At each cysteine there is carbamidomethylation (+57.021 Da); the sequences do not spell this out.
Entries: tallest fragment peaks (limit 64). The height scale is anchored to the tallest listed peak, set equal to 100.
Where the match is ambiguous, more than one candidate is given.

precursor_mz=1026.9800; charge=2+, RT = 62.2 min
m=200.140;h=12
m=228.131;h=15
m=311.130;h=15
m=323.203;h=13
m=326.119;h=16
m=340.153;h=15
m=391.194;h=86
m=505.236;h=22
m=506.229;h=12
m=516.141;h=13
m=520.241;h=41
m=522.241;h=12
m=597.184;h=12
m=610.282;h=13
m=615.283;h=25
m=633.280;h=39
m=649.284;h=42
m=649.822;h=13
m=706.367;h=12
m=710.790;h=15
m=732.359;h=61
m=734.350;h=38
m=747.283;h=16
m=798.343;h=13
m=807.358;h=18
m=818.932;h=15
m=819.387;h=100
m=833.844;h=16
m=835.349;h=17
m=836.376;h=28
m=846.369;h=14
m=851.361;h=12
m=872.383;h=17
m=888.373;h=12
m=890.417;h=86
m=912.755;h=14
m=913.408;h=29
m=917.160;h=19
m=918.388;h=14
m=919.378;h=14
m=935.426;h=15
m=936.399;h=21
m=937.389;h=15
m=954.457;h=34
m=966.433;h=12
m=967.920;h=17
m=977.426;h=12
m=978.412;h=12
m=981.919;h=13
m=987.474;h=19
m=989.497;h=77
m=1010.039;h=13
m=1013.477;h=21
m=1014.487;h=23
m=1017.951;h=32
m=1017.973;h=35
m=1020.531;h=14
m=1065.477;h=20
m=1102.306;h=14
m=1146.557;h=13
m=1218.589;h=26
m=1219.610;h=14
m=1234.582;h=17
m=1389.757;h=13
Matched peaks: 633.280 = y5; 732.359 = y6 +V; 819.387 = y7 +S; 890.417 = y8 +A; 989.497 = y9 +V; 1218.589 = y11 +TQ; 913.408 = y15 2+; 228.131 = b2 +NL; 391.194 = b3 +Y; 520.241 = b4 +E; 649.284 = b5 +E; 835.349 = b6 +W; 936.399 = b7 +T; 1234.582 = b10 +QVA; 615.283 = y5-H2O; 918.388 = b7-H2O; 919.378 = b7-NH3; 200.140 = a2; 807.358 = a6; 1017.973 = precursor-H2O 2+
Leading candidate: NLYEEWTQVASVQDQDK
Certainty: 99%
Calculated mass: 2051.9436 Da | Share of listed intensity explained: 52% | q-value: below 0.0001 | Taxon: Homo sapiens

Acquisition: organism=Homo sapiens. The sample: material: esophagogastric junction tissue. The sample was digested using trypsin. The mass spectrometer used for acquisition was autoflex.